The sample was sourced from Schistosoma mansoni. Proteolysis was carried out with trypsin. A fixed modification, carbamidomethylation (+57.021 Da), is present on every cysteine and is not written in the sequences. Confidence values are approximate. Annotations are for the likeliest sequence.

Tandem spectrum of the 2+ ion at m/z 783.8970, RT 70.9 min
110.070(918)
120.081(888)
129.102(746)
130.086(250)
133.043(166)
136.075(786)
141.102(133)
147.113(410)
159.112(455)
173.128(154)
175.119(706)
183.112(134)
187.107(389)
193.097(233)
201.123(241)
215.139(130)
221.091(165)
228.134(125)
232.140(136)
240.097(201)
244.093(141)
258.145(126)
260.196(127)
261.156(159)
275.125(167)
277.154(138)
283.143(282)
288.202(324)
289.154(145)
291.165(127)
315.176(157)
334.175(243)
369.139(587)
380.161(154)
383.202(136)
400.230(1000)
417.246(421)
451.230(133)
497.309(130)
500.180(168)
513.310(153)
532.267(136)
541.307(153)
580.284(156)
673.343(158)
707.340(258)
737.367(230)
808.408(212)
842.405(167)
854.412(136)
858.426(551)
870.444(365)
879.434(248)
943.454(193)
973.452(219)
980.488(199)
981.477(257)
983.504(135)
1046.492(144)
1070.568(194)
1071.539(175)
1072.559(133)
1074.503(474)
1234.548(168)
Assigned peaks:
  147.11 y1
  291.17 y3
  541.31 y5
  870.44 y8
  1070.57 y10
  187.11 b2
  334.18 b3
  129.10 y1-H2O
  130.09 y1-NH3
  383.20 y7-H2O^2
  159.11 a2
  258.15 internal LGS
  110.07 immonium H
  120.08 immonium F
  136.08 immonium Y
Putative peptide: SVFYSISNQHLGSK - secure
PTMs: none
Chemical formula: C70H107N19O22
Theoretical neutral mass: 1565.7838 Da
Intensity explained: 35%
Bond coverage: 7 of 13
Peptide ends: one end was not made by the enzyme